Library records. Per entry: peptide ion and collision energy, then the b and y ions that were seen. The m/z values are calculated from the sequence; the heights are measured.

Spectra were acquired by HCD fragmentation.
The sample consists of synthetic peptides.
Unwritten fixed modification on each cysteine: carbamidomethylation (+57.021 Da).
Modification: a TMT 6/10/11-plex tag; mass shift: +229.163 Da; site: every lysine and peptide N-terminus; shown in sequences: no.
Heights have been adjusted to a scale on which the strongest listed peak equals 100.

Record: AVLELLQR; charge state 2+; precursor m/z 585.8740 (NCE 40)
{"mz": 175.119, "i": 80} <y(1)>
{"mz": 301.207, "i": 45} <b(1)>
{"mz": 303.178, "i": 9} <y(2)>
{"mz": 400.276, "i": 38} <b(2)>
{"mz": 416.262, "i": 6} <y(3)>
{"mz": 513.360, "i": 27} <b(3)>
{"mz": 529.346, "i": 36} <y(4)>
{"mz": 642.402, "i": 100} <b(4)>
{"mz": 658.388, "i": 8} <y(5)>
{"mz": 755.486, "i": 66} <b(5)>
{"mz": 771.472, "i": 16} <y(6)>
{"mz": 868.570, "i": 21} <b(6)>
{"mz": 870.541, "i": 20} <y(7)>
{"mz": 996.629, "i": 8} <b(7)>

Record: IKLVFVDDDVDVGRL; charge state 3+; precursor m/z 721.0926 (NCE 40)
{"mz": 132.102, "i": 2} <y(1)>
{"mz": 288.203, "i": 3} <y(2)>
{"mz": 343.254, "i": 20} <b(1)>
{"mz": 345.224, "i": 7} <y(3)>
{"mz": 350.760, "i": 40} <b(2)(2+)>
{"mz": 407.302, "i": 75} <b(3)(2+)>
{"mz": 444.293, "i": 100} <y(4)>
{"mz": 456.836, "i": 80} <b(4)(2+)>
{"mz": 530.370, "i": 44} <b(5)(2+)>
{"mz": 559.320, "i": 7} <y(5)>
{"mz": 579.904, "i": 14} <b(6)(2+)>
{"mz": 637.418, "i": 21} <b(7)(2+)>
{"mz": 658.388, "i": 28} <y(6)>
{"mz": 694.931, "i": 12} <b(8)(2+)>
{"mz": 700.512, "i": 8} <b(2)>
{"mz": 752.445, "i": 38} <b(9)(2+)>
{"mz": 773.415, "i": 18} <y(7)>
{"mz": 801.979, "i": 3} <b(10)(2+)>
{"mz": 813.596, "i": 5} <b(3)>
{"mz": 859.492, "i": 14} <b(11)(2+)>
{"mz": 888.442, "i": 17} <y(8)>
{"mz": 910.012, "i": 3} <y(14)(2+)>
{"mz": 912.665, "i": 6} <b(4)>
{"mz": 937.537, "i": 2} <b(13)(2+)>
{"mz": 1059.733, "i": 3} <b(5)>
{"mz": 1102.537, "i": 6} <y(10)>
{"mz": 1249.606, "i": 10} <y(11)>
{"mz": 1348.674, "i": 5} <y(12)>
{"mz": 1461.758, "i": 3} <y(13)>

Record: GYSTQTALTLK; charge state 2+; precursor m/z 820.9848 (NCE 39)
{"mz": 287.192, "i": 50} <b(1)>
{"mz": 376.276, "i": 100} <y(1)>
{"mz": 450.255, "i": 40} <b(2)>
{"mz": 489.360, "i": 43} <y(2)>
{"mz": 537.287, "i": 31} <b(3)>
{"mz": 590.407, "i": 48} <y(3)>
{"mz": 638.335, "i": 22} <b(4)>
{"mz": 703.492, "i": 25} <y(4)>
{"mz": 766.393, "i": 34} <b(5)>
{"mz": 774.529, "i": 20} <y(5)>
{"mz": 867.441, "i": 32} <b(6)>
{"mz": 875.576, "i": 18} <y(6)>
{"mz": 938.478, "i": 41} <b(7)>
{"mz": 1003.635, "i": 5} <y(7)>
{"mz": 1051.562, "i": 26} <b(8)>
{"mz": 1104.683, "i": 6} <y(8)>
{"mz": 1152.610, "i": 17} <b(9)>
{"mz": 1191.715, "i": 8} <y(9)>
{"mz": 1265.694, "i": 5} <b(10)>
{"mz": 1354.778, "i": 2} <y(10)>

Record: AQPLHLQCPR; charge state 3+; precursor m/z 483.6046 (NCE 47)
{"mz": 175.119, "i": 6} <y(1)>
{"mz": 272.172, "i": 10} <y(2)>
{"mz": 301.207, "i": 36} <b(1)>
{"mz": 388.734, "i": 3} <b(5)(2+)>
{"mz": 405.706, "i": 1} <y(6)(2+)>
{"mz": 429.266, "i": 100} <b(2)>
{"mz": 432.202, "i": 4} <y(3)>
{"mz": 526.319, "i": 9} <b(3)>
{"mz": 560.261, "i": 11} <y(4)>
{"mz": 639.403, "i": 12} <b(4)>
{"mz": 673.345, "i": 14} <y(5)>
{"mz": 810.404, "i": 5} <y(6)>

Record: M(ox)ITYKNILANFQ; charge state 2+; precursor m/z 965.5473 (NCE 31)
{"mz": 147.076, "i": 14} <y(1)>
{"mz": 294.145, "i": 27} <y(2)>
{"mz": 377.206, "i": 25} <b(1)>
{"mz": 408.188, "i": 9} <y(3)>
{"mz": 479.225, "i": 7} <y(4)>
{"mz": 490.290, "i": 10} <b(2)>
{"mz": 591.337, "i": 7} <b(3)>
{"mz": 592.309, "i": 5} <y(5)>
{"mz": 613.354, "i": 26} <b(6)(2+)>
{"mz": 669.896, "i": 55} <b(7)(2+)>
{"mz": 705.393, "i": 1} <y(6)>
{"mz": 726.438, "i": 77} <b(8)(2+)>
{"mz": 754.401, "i": 5} <b(4)>
{"mz": 761.957, "i": 67} <b(9)(2+)>
{"mz": 818.978, "i": 100} <b(10)(2+)>
{"mz": 892.513, "i": 46} <b(11)(2+)>
{"mz": 1111.659, "i": 3} <b(5)>
{"mz": 1176.694, "i": 7} <y(8)>
{"mz": 1225.702, "i": 4} <b(6)>
{"mz": 1338.786, "i": 6} <b(7)>
{"mz": 1339.757, "i": 8} <y(9)>
{"mz": 1440.805, "i": 4} <y(10)>
{"mz": 1451.870, "i": 5} <b(8)>
{"mz": 1522.907, "i": 2} <b(9)>
{"mz": 1553.889, "i": 5} <y(11)>
{"mz": 1636.950, "i": 2} <b(10)>